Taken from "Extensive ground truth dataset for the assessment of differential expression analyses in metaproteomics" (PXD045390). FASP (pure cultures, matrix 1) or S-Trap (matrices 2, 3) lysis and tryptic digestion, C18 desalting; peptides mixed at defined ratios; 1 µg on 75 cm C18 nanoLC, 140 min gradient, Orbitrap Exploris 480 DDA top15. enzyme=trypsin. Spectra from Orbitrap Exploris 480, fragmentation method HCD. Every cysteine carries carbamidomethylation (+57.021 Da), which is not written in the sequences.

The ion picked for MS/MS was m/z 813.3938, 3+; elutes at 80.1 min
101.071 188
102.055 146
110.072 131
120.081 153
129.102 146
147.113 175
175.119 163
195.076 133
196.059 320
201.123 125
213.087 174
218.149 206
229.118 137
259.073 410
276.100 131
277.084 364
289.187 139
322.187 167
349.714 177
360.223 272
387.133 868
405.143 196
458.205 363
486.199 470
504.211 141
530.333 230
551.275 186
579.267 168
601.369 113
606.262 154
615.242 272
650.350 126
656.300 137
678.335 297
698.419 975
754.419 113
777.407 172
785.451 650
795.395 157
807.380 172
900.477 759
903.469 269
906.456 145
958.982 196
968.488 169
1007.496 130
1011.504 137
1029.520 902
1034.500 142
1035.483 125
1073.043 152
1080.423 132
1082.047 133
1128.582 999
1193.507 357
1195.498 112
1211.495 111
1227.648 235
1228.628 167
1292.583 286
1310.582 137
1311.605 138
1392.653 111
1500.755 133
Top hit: EM[Oxidation]QVEPAHCLVVEDSPAGIAAAK (50%) / EM[Oxidation]QVEPAHCIVVEDSPAGIAAAK (50%)
Measured neutral mass: 2437.160 Da
Marked peaks (first sequence): Q immonium at 101.071, a1 at 102.055, H immonium at 110.072, y1-H2O at 129.102, y1 at 147.113, y2-NH3 at 201.123, b2-CH4SO at 213.087, y2 at 218.149, int. VE at 229.118, b2-H2O at 259.073, int. M[Oxidation]Q at 276.100, b2 at 277.084, y3 at 289.187, y8²⁺ at 349.714, y4 at 360.223, b3-H2O at 387.133, b3 at 405.143, b4-H2O at 486.199, b4 at 504.211, y6 at 530.333, int. PAHCL at 579.267, y7 at 601.369, b10²⁺ at 606.262, b5-H2O at 615.242, int. PAHCLV at 678.335, y8 at 698.419, y9 at 785.451, y10 at 900.477, y18²⁺ at 903.469, y19-H2O²⁺ at 958.982, y11-H2O at 1011.504, y11 at 1029.520, y21-NH3²⁺ at 1073.043, b9-H2O at 1080.423, y12 at 1128.582, b10-H2O at 1193.507, y13 at 1227.648, b11-H2O at 1292.583, b11 at 1310.582, y15 at 1500.755